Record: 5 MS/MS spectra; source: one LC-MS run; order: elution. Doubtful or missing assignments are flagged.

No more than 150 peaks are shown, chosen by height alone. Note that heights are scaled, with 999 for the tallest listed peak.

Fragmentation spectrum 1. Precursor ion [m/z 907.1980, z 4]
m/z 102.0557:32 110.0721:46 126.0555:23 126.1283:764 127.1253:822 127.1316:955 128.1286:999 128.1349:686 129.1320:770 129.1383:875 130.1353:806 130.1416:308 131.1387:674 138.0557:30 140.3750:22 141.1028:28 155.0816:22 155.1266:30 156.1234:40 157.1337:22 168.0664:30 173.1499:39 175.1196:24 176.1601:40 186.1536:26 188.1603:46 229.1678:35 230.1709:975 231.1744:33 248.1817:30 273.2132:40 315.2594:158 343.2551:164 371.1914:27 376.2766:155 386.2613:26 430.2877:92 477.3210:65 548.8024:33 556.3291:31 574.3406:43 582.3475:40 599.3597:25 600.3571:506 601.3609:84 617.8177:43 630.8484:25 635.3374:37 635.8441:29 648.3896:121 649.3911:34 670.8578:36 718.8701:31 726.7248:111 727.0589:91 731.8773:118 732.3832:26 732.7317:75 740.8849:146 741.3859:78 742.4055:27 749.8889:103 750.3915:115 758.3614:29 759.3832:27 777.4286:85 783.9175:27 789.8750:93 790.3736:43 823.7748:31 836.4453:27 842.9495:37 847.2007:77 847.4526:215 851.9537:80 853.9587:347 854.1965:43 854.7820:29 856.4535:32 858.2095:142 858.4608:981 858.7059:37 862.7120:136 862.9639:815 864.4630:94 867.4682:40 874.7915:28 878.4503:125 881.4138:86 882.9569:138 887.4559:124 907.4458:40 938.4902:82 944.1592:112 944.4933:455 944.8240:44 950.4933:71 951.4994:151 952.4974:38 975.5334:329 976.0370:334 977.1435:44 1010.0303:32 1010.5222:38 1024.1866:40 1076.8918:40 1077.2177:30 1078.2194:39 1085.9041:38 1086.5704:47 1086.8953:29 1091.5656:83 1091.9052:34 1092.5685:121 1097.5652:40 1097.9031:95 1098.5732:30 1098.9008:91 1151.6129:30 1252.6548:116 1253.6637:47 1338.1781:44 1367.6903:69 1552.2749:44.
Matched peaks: 376.2766 [y1], 477.3210 [y2], 648.3896 [y4], 777.4286 [y5], 864.4630 [y6], 951.4994 [y7], 1151.6129 [y9], 1252.6548 [y10], 1367.6903 [y11], 975.5334 [y15²⁺], 343.2551 [b1], 430.2877 [b2], 574.3406 [y3-NH3], 600.3571 [b4-H3PO4], 635.3374 [b10-H3PO4²⁺], 670.8578 [b11-H3PO4²⁺], 789.8750 [b13-H3PO4²⁺], 315.2594 [a1], 102.0557 [E immonium], 230.1709 [tag ion], 126.1283 [reporter ion], 127.1253 [reporter ion], 127.1316 [reporter ion], 128.1286 [reporter ion], 128.1349 [reporter ion], 129.1320 [reporter ion], 129.1383 [reporter ion], 130.1353 [reporter ion], 130.1416 [reporter ion], 131.1387 [reporter ion], 231.1744 [tag ion iso1], 601.3609 [b4-H3PO4 iso1], 635.8441 [b10-H3PO4²⁺ iso1], 649.3911 [y4 iso1], 790.3736 [b13-H3PO4²⁺ iso1], 952.4974 [y7 iso1], 976.0370 [y15²⁺ iso1], 1253.6637 [y10 iso1]
Top candidate: [TMT6plex]-LSTS[Phospho]PATRDEAAS[Phospho]PGAK[TMT6plex]DTSLSSEGNTK[TMT6plex] (confidence 75%); alternatively [TMT6plex]-LST[Phospho]SPATRDEAAS[Phospho]PGAK[TMT6plex]DTSLSSEGNTK[TMT6plex] (confidence 20%)
Protein match: Transcription factor 20 (Tcf20, Q9EPQ8) | Observed mass: 3624.763 Da

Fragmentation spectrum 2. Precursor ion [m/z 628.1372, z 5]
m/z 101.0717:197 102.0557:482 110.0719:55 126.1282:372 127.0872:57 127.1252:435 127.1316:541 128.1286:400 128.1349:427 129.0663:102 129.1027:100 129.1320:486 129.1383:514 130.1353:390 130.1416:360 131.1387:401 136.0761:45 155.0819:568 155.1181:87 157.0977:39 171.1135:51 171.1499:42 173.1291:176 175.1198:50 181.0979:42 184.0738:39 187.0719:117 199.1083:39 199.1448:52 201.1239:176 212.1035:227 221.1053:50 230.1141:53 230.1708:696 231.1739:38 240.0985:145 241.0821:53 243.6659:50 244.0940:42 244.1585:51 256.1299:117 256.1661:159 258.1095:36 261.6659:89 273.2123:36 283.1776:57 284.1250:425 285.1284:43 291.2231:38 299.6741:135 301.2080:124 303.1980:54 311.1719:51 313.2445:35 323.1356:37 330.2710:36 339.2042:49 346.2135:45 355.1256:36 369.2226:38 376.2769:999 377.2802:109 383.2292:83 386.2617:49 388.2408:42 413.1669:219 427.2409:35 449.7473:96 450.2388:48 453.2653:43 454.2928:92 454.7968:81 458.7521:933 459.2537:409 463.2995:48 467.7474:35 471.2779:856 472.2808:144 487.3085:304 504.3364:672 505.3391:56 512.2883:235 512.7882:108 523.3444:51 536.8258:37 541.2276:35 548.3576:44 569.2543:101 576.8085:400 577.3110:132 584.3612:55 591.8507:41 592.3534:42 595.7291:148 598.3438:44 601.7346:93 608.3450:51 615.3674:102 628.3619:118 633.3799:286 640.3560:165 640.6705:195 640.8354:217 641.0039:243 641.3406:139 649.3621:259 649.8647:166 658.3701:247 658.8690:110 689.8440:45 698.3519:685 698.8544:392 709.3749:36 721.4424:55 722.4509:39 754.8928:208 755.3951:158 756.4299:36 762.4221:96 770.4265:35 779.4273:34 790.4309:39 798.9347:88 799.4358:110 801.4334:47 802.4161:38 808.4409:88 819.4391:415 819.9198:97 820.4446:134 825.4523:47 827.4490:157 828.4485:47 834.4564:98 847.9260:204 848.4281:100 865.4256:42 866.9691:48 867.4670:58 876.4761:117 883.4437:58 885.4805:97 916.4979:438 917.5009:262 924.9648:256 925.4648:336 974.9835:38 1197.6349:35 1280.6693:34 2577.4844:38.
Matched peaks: 376.2769 [y1], 504.3364 [y2], 633.3799 [y3], 762.4221 [y4], 819.4391 [y5], 916.4979 [y6], 458.7521 [y6²⁺], 301.2080 [b1], 388.2408 [b2], 569.2543 [b3], 512.2883 [b5²⁺], 576.8085 [b6²⁺], 1280.6693 [b7], 640.8354 [b7²⁺], 698.3519 [b8²⁺], 754.8928 [b9²⁺], 847.9260 [b11²⁺], 883.4437 [b12²⁺], 487.3085 [y2-NH3], 244.1585 [y2-NH3²⁺], 615.3674 [y3-H2O], 801.4334 [y5-H2O], 802.4161 [y5-NH3], 449.7473 [y6-H2O²⁺], 450.2388 [y6-NH3²⁺], 471.2779 [b3-H3PO4], 463.2995 [b5-H3PO4²⁺], 591.8507 [b7-H3PO4²⁺], 649.3621 [b8-H3PO4²⁺], 689.8440 [b8-NH3²⁺], 770.4265 [b10-H3PO4²⁺], 798.9347 [b11-H3PO4²⁺], 834.4564 [b12-H3PO4²⁺], 924.9648 [b13-H2O²⁺], 974.9835 [b14-NH3²⁺], 273.2123 [a1], 127.0872 [int PG-CO], 129.0663 [int GA], 129.1027 [int VG-CO], 155.0819 [int PG], 157.0977 [int VG], 171.1499 [int VV-CO], 173.1291 [int TV-CO], 187.0719 [int EG], 199.1448 [int VV], 201.1239 [int TV], 212.1035 [int GAT-H2O], 230.1141 [int GAT], 240.0985 [int EQ-H2O], 244.0940 [int QD], 256.1661 [int VVG], 258.1095 [int EQ], 284.1250 [int PGE], 311.1719 [int GVPG], 413.1669 [int PGEE], 541.2276 [int PGEEQ], 584.3612 [int PK[TMT6plex]E], 827.4490 [int PK[TMT6plex]EQD], 101.0717 [Q immonium], 102.0557 [E immonium], 230.1708 [tag ion], 126.1282 [reporter ion], 127.1252 [reporter ion], 127.1316 [reporter ion], 128.1286 [reporter ion], 128.1349 [reporter ion], 129.1320 [reporter ion], 129.1383 [reporter ion], 130.1353 [reporter ion], 130.1416 [reporter ion], 131.1387 [reporter ion], 231.1739 [tag ion iso1], 285.1284 [int PGE iso1], 377.2802 [y1 iso1], 459.2537 [y6²⁺ iso1], 472.2808 [b3-H3PO4 iso1], 505.3391 [y2 iso1], 512.7882 [b5²⁺ iso1], 577.3110 [b6²⁺ iso1], 592.3534 [b7-H3PO4²⁺ iso1], 641.3406 [b7²⁺ iso1], 649.8647 [b8-H3PO4²⁺ iso1], 698.8544 [b8²⁺ iso1], 755.3951 [b9²⁺ iso1], 799.4358 [b11-H3PO4²⁺ iso1], 820.4446 [y5 iso1], 828.4485 [int PK[TMT6plex]EQD iso1], 848.4281 [b11²⁺ iso1], 917.5009 [y6 iso1], 925.4648 [b13-H2O²⁺ iso1]
Top candidate: [TMT6plex]-AST[Phospho]PK[TMT6plex]EQDLEGATVVGVPGEEQK[TMT6plex] (confidence 98%)
Error: +6.0 ppm | Backbone bonds with an ion: 16 of 22 | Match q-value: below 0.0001 | Protein match: Microtubule-associated protein tau (Mapt, P10637) | Observed mass: 3135.650 Da

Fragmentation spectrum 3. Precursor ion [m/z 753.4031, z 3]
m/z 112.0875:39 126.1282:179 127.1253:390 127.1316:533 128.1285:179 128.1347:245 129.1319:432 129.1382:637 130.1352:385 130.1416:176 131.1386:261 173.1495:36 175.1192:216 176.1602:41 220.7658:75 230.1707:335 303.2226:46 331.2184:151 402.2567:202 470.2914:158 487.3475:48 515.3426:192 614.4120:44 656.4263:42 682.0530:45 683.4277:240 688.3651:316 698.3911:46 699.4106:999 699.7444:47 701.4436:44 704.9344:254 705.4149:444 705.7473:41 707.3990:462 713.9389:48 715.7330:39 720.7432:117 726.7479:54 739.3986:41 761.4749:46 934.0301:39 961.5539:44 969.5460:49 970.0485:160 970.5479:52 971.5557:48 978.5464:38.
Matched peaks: 175.1192 [y1], 739.3986 [y11²⁺], 331.2184 [b1], 402.2567 [b2], 515.3426 [b3], 614.4120 [b4], 688.3651 [y6-CH4SO], 707.3990 [y11-CH4SO²⁺], 683.4277 [b5-H3PO4], 704.9344 [b10-H3PO4²⁺], 761.4749 [b11-H3PO4²⁺], 303.2226 [a1], 487.3475 [a3], 720.7432 [precursor-H3PO4³⁺], 112.0875 [R-NH3 immonium], 230.1707 [tag ion], 126.1282 [reporter ion], 127.1253 [reporter ion], 127.1316 [reporter ion], 128.1285 [reporter ion], 128.1347 [reporter ion], 129.1319 [reporter ion], 129.1382 [reporter ion], 130.1352 [reporter ion], 130.1416 [reporter ion], 131.1386 [reporter ion]
Top candidate: [TMT6plex]-TALVS[Phospho]PGK[TMT6plex]VDLM[Oxidation]TSER (confidence 70%); alternatively [TMT6plex]-TALVSPGK[TMT6plex]VDLM[Oxidation]TS[Phospho]ER (confidence 15%); alternatively [TMT6plex]-TALVSPGK[TMT6plex]VDLM[Oxidation]T[Phospho]SER (confidence 10%)
Protein match: G protein-regulated inducer of neurite outgrowth 1 (Gprin1, Q3UNH4) | Observed mass: 2257.187 Da

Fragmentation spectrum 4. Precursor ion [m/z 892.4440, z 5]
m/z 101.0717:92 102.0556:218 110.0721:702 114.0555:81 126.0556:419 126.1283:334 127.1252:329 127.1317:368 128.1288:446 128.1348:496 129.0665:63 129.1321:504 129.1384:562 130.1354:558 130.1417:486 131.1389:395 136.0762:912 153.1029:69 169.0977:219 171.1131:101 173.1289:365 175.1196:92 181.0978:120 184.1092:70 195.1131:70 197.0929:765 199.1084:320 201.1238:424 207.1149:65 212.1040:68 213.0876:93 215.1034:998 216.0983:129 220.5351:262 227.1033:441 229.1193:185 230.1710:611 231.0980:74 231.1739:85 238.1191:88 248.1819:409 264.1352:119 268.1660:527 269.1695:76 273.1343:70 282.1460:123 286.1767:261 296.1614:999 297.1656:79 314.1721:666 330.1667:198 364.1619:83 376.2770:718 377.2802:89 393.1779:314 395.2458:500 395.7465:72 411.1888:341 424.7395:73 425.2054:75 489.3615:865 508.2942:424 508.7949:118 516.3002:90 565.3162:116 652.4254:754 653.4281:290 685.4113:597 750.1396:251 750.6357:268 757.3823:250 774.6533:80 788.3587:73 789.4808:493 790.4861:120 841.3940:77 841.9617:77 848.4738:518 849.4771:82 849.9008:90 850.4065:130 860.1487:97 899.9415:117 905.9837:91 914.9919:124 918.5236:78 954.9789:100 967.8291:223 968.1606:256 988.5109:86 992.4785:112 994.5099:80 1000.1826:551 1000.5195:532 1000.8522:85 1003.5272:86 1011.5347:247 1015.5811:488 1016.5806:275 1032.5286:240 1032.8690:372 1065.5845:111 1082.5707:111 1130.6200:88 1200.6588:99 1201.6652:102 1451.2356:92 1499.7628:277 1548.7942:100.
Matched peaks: 376.2770 [y1], 489.3615 [y2], 652.4254 [y3], 789.4808 [y4], 395.2458 [y4²⁺], 918.5236 [y5], 1015.5811 [y6], 508.2942 [y6²⁺], 565.3162 [y7²⁺], 1200.6588 [y8], 994.5099 [y15²⁺], 114.0555 [b1], 215.1034 [b2], 314.1721 [b3], 197.0929 [b2-H2O], 296.1614 [b3-H2O], 425.2054 [b4-H2O], 286.1767 [a3], 169.0977 [int PA], 171.1131 [int VA], 173.1289 [int TV-CO], 181.0978 [int PT-H2O], 184.1092 [int NP-CO], 195.1131 [int PP], 199.1084 [int PT], 201.1238 [int TV], 212.1040 [int NP], 213.0876 [int ET-H2O], 216.0983 [int TN], 227.1033 [int EP], 229.1193 [int VE], 231.0980 [int ET], 330.1667 [int TVE], 364.1619 [int PEH], 101.0717 [Q immonium], 102.0556 [E immonium], 110.0721 [H immonium], 136.0762 [Y immonium], 230.1710 [tag ion], 126.1283 [reporter ion], 127.1252 [reporter ion], 127.1317 [reporter ion], 128.1288 [reporter ion], 128.1348 [reporter ion], 129.1321 [reporter ion], 129.1384 [reporter ion], 130.1354 [reporter ion], 130.1417 [reporter ion], 131.1389 [reporter ion], 231.1739 [tag ion iso1], 297.1656 [b3-H2O iso1], 377.2802 [y1 iso1], 395.7465 [y4²⁺ iso1], 508.7949 [y6²⁺ iso1], 653.4281 [y3 iso1], 790.4861 [y4 iso1], 1016.5806 [y6 iso1], 1201.6652 [y8 iso1]
Top candidate: [Acetyl]-ATVEPETT[Phospho]PTTNPPPAEEEK[TMT6plex]TESNQEVANPEHYIK[TMT6plex] (confidence 55%); alternatively [Acetyl]-ATVEPET[Phospho]TPTTNPPPAEEEK[TMT6plex]TESNQEVANPEHYIK[TMT6plex] (confidence 15%); alternatively [Acetyl]-ATVEPETTPTT[Phospho]NPPPAEEEK[TMT6plex]TESNQEVANPEHYIK[TMT6plex] (confidence 10%); alternatively [Acetyl]-ATVEPETTPT[Phospho]TNPPPAEEEK[TMT6plex]TESNQEVANPEHYIK[TMT6plex] (confidence 5%); alternatively something else (confidence 15%)
Protein match: Eukaryotic translation initiation factor 4E (Eif4e, P63073) | Observed mass: 4457.184 Da

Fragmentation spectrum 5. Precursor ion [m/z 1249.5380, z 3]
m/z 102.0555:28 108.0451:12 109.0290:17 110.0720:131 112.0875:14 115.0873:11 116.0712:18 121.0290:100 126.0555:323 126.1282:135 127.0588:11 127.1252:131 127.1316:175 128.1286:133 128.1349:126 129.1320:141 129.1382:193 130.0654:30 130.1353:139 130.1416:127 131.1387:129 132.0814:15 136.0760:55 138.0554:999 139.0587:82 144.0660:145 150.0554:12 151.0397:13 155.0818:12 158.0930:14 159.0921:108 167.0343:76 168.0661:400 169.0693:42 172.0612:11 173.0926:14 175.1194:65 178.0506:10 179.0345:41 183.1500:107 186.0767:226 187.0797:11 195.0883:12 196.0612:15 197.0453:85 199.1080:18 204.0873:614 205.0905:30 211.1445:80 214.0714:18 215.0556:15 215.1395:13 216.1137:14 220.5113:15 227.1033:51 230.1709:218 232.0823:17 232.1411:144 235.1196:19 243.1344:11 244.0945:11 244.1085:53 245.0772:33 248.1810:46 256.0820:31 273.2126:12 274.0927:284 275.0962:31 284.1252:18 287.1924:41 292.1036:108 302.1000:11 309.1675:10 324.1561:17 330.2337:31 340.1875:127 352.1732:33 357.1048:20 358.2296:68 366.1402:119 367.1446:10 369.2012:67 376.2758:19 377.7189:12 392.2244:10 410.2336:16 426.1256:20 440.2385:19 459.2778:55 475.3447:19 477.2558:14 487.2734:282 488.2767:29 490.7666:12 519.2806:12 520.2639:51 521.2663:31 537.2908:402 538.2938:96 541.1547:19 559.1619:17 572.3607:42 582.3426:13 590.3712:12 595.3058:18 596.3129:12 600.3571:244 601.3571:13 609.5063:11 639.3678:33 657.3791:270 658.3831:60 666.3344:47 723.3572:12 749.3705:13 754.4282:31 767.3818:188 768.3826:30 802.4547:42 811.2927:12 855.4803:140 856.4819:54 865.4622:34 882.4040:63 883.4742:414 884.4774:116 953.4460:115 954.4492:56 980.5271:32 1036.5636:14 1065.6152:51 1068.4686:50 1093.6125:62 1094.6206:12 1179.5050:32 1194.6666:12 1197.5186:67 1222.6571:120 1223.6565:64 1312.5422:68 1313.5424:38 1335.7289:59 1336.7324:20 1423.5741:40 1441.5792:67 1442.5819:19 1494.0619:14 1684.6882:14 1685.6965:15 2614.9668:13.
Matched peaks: 175.1194 [y1], 232.1411 [y2], 369.2012 [y3], 440.2385 [y4], 537.2908 [y5], 666.3344 [y6], 767.3818 [y7], 882.4040 [y8], 953.4460 [y9], 1068.4686 [y10], 1197.5186 [y11], 1312.5422 [y12], 1441.5792 [y13], 1684.6882 [y15], 287.1924 [b1], 358.2296 [b2], 487.2734 [b3], 600.3571 [b4], 657.3791 [b5], 754.4282 [b6], 883.4742 [b7], 980.5271 [b8], 1093.6125 [b9], 1222.6571 [b10], 1335.7289 [b11], 158.0930 [y1-NH3], 352.1732 [y3-NH3], 520.2639 [y5-NH3], 749.3705 [y7-H2O], 1179.5050 [y11-H2O], 1423.5741 [y13-H2O], 582.3426 [b4-H2O], 639.3678 [b5-H2O], 865.4622 [b7-H2O], 330.2337 [a2], 459.2778 [a3], 572.3607 [a4], 855.4803 [a7], 1065.6152 [a9], 1194.6666 [a10], 155.0818 [int GP], 183.1500 [int PL-CO], 195.0883 [int HG], 199.1080 [int PE-CO], 211.1445 [int PL], 215.1395 [int EL-CO], 216.1137 [int GW-CO], 227.1033 [int PE], 243.1344 [int EL], 244.0945 [int DAG], 244.1085 [int GW], 245.0772 [int ED], 284.1252 [int GPE], 302.1000 [int DDA], 324.1561 [int PEP], 340.1875 [int EPL], 102.0555 [E immonium], 110.0720 [H immonium], 112.0875 [R-NH3 immonium], 159.0921 [W immonium], 230.1709 [tag ion], 126.1282 [reporter ion], 127.1252 [reporter ion], 127.1316 [reporter ion], 128.1286 [reporter ion], 128.1349 [reporter ion], 129.1320 [reporter ion], 129.1382 [reporter ion], 130.1353 [reporter ion], 130.1416 [reporter ion], 131.1387 [reporter ion], 488.2767 [b3 iso1], 521.2663 [y5-NH3 iso1], 538.2938 [y5 iso1], 601.3571 [b4 iso1], 658.3831 [b5 iso1], 768.3826 [y7 iso1], 856.4819 [a7 iso1], 884.4774 [b7 iso1], 954.4492 [y9 iso1], 1094.6206 [b9 iso1], 1223.6565 [b10 iso1], 1313.5424 [y12 iso1], 1336.7324 [b11 iso1], 1442.5819 [y13 iso1], 1685.6965 [y15 iso1]
Top candidate: [TMT6plex]-GAELGPEPLELS[Phospho]DSGDDAGWEDEDADTEPAHGR (confidence 50%); alternatively [TMT6plex]-GAELGPEPLELSDS[Phospho]GDDAGWEDEDADTEPAHGR (confidence 50%)
Protein match: Protein arginine N-methyltransferase 3 (Prmt3, Q922H1) | Observed mass: 3745.592 Da

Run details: Sample species: Mus musculus. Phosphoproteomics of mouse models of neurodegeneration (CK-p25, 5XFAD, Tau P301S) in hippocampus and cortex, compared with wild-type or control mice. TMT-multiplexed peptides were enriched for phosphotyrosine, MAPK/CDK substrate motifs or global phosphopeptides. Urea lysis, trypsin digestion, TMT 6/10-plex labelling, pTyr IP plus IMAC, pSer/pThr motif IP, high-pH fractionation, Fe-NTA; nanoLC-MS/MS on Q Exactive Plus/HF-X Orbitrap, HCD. Experimental condition: method: TMT labelled, phosphopeptide enrichment, LC-MS/MS. Digestion was done with trypsin. Fragmentation was done with HCD.